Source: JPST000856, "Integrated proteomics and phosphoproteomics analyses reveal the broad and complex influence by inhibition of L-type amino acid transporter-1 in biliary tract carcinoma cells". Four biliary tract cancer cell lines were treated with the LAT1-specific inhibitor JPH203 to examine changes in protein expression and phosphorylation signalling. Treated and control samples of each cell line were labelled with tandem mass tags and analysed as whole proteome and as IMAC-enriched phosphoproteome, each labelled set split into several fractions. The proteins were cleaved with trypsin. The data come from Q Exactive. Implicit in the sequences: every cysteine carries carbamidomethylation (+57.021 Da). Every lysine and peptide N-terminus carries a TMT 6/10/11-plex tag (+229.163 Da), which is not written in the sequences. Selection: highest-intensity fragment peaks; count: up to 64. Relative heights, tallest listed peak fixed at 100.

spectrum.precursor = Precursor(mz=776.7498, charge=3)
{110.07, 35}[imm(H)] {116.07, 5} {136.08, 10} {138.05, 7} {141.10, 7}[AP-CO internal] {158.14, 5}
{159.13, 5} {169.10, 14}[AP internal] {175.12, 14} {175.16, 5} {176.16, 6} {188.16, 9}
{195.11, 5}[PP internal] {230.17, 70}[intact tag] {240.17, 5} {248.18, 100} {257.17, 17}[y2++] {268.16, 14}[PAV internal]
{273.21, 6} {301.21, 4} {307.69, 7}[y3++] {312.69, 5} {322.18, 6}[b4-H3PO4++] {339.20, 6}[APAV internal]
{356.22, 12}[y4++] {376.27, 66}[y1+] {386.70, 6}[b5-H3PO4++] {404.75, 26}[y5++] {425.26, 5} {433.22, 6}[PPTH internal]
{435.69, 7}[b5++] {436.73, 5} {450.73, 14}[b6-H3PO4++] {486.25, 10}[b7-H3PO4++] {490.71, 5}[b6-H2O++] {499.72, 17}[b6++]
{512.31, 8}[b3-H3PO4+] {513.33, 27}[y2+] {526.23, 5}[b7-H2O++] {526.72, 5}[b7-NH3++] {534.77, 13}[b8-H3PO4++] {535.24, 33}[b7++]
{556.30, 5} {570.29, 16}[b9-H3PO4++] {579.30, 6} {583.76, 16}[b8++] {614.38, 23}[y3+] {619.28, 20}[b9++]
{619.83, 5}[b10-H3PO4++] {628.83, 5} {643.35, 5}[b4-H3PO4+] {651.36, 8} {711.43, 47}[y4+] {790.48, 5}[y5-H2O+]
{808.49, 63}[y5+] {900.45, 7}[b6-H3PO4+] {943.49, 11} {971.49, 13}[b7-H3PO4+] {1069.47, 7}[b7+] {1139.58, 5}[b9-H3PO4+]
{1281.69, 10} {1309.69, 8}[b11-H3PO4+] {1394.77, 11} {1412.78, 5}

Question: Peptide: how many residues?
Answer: Residues: 17.

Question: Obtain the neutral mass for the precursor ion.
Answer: 2327.228 Da, i.e. (m/z − 1.00728) × 3.

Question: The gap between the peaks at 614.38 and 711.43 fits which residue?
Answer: The observed gap, 97.05, agrees with the residue mass of proline (P), 97.05.

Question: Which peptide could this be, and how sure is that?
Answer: RGS[+79.9663]MEQAPAVALPPTHK
Confidence: near certain, 99%

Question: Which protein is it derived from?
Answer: RelA-associated inhibitor (PPP1R13L, Q8WUF5), residues 524 to 540.

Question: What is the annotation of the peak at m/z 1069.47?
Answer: The ion b7+ accounts for m/z 1069.47: the first 7 residues (RGSMEQA), charge 1+.

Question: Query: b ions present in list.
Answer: b5, b6, b7, b8 and b9.

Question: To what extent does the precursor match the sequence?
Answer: The mass error is +2.1 ppm, as the calculated m/z is 776.7482.